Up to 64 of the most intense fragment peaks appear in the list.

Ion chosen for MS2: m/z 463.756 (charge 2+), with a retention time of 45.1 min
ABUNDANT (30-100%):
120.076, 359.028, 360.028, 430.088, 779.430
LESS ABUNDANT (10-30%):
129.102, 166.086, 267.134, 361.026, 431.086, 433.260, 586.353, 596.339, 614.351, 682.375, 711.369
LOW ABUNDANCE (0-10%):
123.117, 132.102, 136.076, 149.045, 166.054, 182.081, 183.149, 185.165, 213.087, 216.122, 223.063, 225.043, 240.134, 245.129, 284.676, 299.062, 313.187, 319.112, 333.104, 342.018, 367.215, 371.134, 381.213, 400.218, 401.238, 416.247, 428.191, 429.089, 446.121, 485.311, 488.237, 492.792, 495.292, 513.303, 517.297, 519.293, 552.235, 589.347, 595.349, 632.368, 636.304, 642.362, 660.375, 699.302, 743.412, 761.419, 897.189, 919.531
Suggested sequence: FPSKSITF
How sure: very high
Alternatives: none in contention
Modifications: none | Chemical formula: C45H67N9O12 | Theoretical neutral mass: 925.4909 Da | Explained intensity: 28% | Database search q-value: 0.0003 | Protein match: PHD finger protein 3 (PHF3, Q92576) | Taxon: Homo sapiens | Neutral mass: 925.497 Da | Order not fixed by the main ion series: K4-I6
Peak labels: 166.09: y1 | 245.13: b2 | 267.13: y2 | 313.19: int PSK | 381.21: b7++ | 400.22: int PSKS | 513.30: int PSKSI | 595.35: y5 | 614.35: int PSKSIT | 642.36: b6-H2O | 660.38: b6 | 682.38: y6 | 743.41: b7-H2O | 761.42: b7 | 779.43: y7

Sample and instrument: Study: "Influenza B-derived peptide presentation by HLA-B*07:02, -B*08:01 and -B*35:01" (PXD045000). Sample from Homo sapiens. Recorded for this sample: strain: C1R.B*35:01; material: B-lymphoblastoid cells; genotype: transfected with HLA-B*35:01; treatment: uninfected; extract: HLA class I peptides immunopurified with W6/32 antibody; fraction: pool 1. The spectra come from peptides that were not subjected to protease digestion. Spectra were acquired on Q Exactive.